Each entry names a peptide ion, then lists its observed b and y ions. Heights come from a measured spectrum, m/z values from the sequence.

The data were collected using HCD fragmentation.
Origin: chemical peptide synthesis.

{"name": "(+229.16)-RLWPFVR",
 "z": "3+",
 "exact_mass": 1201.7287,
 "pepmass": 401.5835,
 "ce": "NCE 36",
 "masses": [175.119, 193.639, 250.181, 259.658, 274.187, 343.221, 386.271, 391.747, 421.256, 465.282, 499.355, 514.816, 518.309, 685.435, 704.388, 782.487, 817.472, 929.556],
 "heights": [579, 380, 70, 160, 120, 220, 80, 290, 360, 340, 30, 60, 999, 30, 120, 10, 100, 40],
 "assignment": ["y1", "b1(2+)", "b2(2+)", "y4(2+)", "y2", "b3(2+)", "b1", "b4(2+)", "y3", "b5(2+)", "b2", "b6(2+)", "y4", "b3", "y5", "b4", "y6", "b5"]}

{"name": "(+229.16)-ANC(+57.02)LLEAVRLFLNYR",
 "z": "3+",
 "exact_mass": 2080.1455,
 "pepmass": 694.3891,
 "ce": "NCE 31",
 "masses": [175.119, 301.207, 452.225, 565.309, 575.281, 576.338, 628.853, 685.395, 688.365, 712.378, 758.929, 801.449, 815.471, 825.462, 872.492, 890.980, 930.492, 954.024, 1001.529],
 "heights": [384, 77, 77, 77, 230, 999, 230, 77, 538, 230, 230, 230, 307, 307, 615, 230, 461, 384, 154],
 "assignment": ["y1", "b1", "y3", "y4", "b3", "y9(2+)", "b9(2+)", "b10(2+)", "b4", "y5", "b11(2+)", "b5", "b12(2+)", "y6", "b13(2+)", "y14(2+)", "b6", "b14(2+)", "b7"]}

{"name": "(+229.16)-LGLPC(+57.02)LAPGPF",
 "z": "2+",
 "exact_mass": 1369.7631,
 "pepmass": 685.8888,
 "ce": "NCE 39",
 "masses": [166.086, 263.139, 320.160, 343.254, 400.276, 417.213, 488.250, 513.360, 610.413, 770.443, 883.527, 954.564, 1108.639],
 "heights": [10, 999, 340, 80, 200, 440, 30, 569, 20, 260, 270, 220, 20],
 "assignment": ["y1", "y2", "y3", "b1", "b2", "y4", "y5", "b3", "b4", "b5", "b6", "b7", "b9"]}

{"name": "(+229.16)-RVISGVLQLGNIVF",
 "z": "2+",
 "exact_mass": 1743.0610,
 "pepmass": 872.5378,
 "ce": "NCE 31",
 "masses": [166.086, 265.155, 386.271, 477.819, 541.848, 598.390, 626.901, 683.922, 740.464, 789.998, 841.546, 954.630, 1082.688, 1195.772, 1252.794, 1366.837, 1479.921],
 "heights": [20, 50, 10, 10, 130, 110, 150, 999, 679, 360, 40, 40, 60, 40, 20, 50, 20],
 "assignment": ["y1", "y2", "b1", "b7(2+)", "b8(2+)", "b9(2+)", "b10(2+)", "b11(2+)", "b12(2+)", "b13(2+)", "b6", "b7", "b8", "b9", "b10", "b11", "b12"]}

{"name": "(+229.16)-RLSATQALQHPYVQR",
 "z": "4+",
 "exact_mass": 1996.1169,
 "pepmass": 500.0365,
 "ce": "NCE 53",
 "masses": [175.119, 193.639, 250.181, 293.697, 303.178, 329.216, 379.740, 386.271, 402.246, 443.769, 479.288, 535.830, 565.309, 586.387, 599.859, 657.424, 662.362, 758.472, 799.421, 886.531, 957.568, 1070.652],
 "heights": [599, 50, 20, 50, 130, 50, 250, 120, 270, 999, 230, 30, 340, 30, 20, 30, 300, 110, 10, 140, 60, 20],
 "assignment": ["y1", "b1(2+)", "b2(2+)", "b3(2+)", "y2", "b4(2+)", "b5(2+)", "b1", "y3", "b6(2+)", "b7(2+)", "b8(2+)", "y4", "b3", "b9(2+)", "b4", "y5", "b5", "y6", "b6", "b7", "b8"]}

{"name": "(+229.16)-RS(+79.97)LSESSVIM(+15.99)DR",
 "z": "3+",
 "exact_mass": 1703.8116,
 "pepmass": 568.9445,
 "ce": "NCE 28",
 "masses": [175.119, 193.639, 275.636, 277.138, 290.146, 325.171, 333.681, 377.197, 386.271, 437.181, 441.718, 476.724, 485.234, 528.750, 550.265, 578.284, 634.826, 649.334, 736.366, 765.857, 823.398, 952.440, 1039.472, 1152.557],
 "heights": [769, 140, 30, 999, 80, 30, 150, 310, 20, 160, 919, 150, 270, 100, 450, 190, 210, 200, 200, 180, 450, 200, 120, 80],
 "assignment": ["y1", "b1(2+)", "y4(2+)", "b2(2+)", "y2", "y5(2+)", "b3(2+)", "b4(2+)", "b1", "y3", "b5(2+)", "y8(2+)", "b6(2+)", "b7(2+)", "y4", "b8(2+)", "b9(2+)", "y5", "y6", "b11(2+)", "y7", "y8", "y9", "y10"]}

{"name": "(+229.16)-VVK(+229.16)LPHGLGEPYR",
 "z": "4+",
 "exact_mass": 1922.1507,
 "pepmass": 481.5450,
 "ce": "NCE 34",
 "masses": [175.119, 218.121, 329.239, 378.258, 393.286, 397.266, 434.960, 435.235, 449.828, 453.967, 496.982, 498.355, 513.262, 529.333, 564.278, 566.884, 595.395, 621.299, 734.383, 744.969, 791.405, 928.464, 1025.516],
 "heights": [70, 20, 20, 230, 529, 310, 40, 210, 999, 70, 90, 100, 10, 30, 20, 90, 60, 260, 70, 10, 230, 20, 10],
 "assignment": ["y1", "y3(2+)", "b1", "b6(3+)", "b3(2+)", "b7(3+)", "b8(3+)", "y3", "b4(2+)", "b9(3+)", "b10(3+)", "b5(2+)", "y9(2+)", "b11(3+)", "y4", "b6(2+)", "b7(2+)", "y5", "y6", "b10(2+)", "y7", "y8", "y9"]}

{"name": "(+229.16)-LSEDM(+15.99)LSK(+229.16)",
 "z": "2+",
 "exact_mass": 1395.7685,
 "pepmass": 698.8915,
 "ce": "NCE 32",
 "masses": [343.254, 376.276, 430.286, 463.308, 559.329, 576.392, 674.356, 723.427, 821.391, 838.454, 934.475, 967.497, 1021.507, 1054.529],
 "heights": [639, 330, 190, 290, 250, 200, 999, 250, 60, 90, 70, 50, 60, 220],
 "assignment": ["b1", "y1", "b2", "y2", "b3", "y3", "b4", "y4", "b5", "y5", "b6", "y6", "b7", "y7"]}

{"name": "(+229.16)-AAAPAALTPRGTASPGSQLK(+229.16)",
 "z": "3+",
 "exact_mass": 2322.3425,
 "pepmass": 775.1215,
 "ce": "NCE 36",
 "masses": [301.207, 372.244, 376.276, 429.766, 443.282, 473.282, 489.360, 540.334, 575.351, 603.861, 611.371, 617.418, 665.886, 682.409, 689.904, 704.450, 714.412, 733.420, 761.472, 764.936, 795.493, 810.457, 821.478, 853.973, 856.996, 858.525, 892.515, 896.540, 918.002, 941.041, 945.557, 974.544, 976.560, 1012.078, 1016.594, 1117.641, 1174.663, 1427.817, 1465.832, 1528.865],
 "heights": [394, 590, 469, 136, 923, 30, 166, 30, 106, 30, 182, 61, 45, 394, 61, 61, 182, 121, 76, 61, 227, 30, 61, 61, 76, 469, 76, 303, 227, 999, 151, 136, 318, 454, 106, 45, 166, 30, 30, 15],
 "assignment": ["b1", "b2", "y1", "y6(2+)", "b3", "y7(2+)", "y2", "b4", "b10(2+)", "b11(2+)", "b5", "y3", "y11(2+)", "b6", "b13(2+)", "y4", "y12(2+)", "b14(2+)", "y5", "y13(2+)", "b7", "b16(2+)", "y14(2+)", "b17(2+)", "y15(2+)", "y6", "y16(2+)", "b8", "b18(2+)", "y17(2+)", "y7", "b19(2+)", "y18(2+)", "y19(2+)", "y8", "y9", "y10", "y12", "b14", "y13"]}

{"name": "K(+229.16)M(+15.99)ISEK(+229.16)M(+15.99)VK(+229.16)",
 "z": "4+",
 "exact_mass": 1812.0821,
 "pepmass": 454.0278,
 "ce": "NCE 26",
 "masses": [309.696, 353.212, 376.276, 397.911, 417.733, 446.922, 475.344, 479.945, 490.322, 505.301, 554.844, 596.362, 598.360, 622.380, 654.902],
 "heights": [190, 60, 999, 340, 160, 290, 320, 320, 509, 130, 450, 110, 579, 160, 90],
 "assignment": ["b3(2+)", "b4(2+)", "y1", "b6(3+)", "b5(2+)", "b7(3+)", "y2", "b8(3+)", "y4(2+)", "b2", "y5(2+)", "b6(2+)", "y6(2+)", "y3", "y7(2+)"]}